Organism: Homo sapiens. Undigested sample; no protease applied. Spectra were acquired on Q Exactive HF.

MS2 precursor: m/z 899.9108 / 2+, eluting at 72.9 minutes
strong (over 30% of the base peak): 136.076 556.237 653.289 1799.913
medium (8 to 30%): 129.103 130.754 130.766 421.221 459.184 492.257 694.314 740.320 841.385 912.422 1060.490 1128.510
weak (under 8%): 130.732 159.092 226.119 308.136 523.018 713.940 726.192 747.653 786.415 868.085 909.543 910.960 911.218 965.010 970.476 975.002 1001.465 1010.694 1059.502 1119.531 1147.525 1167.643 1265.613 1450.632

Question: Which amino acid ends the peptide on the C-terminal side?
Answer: Aspartate [D].

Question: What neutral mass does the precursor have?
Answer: Computed: 1797.807 Da. Method: (m/z − 1.00728) × 2.

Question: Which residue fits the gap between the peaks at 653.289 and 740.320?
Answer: The gap comes to 87.031. The residue that fits is serine (S), residue mass 87.032.

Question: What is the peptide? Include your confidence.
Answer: (ac)-AGHLASDFAFSPPPGGGGD
Estimated confidence: 90%

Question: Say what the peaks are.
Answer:
653.29 y8
556.24 y7
459.18 y6
912.42 b9
1128.51 b11-H2O
740.32 y9
421.22 b4
694.31 b7
841.39 b8
492.26 b5
308.14 b3

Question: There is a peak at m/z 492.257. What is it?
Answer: The peak at m/z 492.257 comes from b5, that is, the first 5 residues (AGHLA), charge 1+.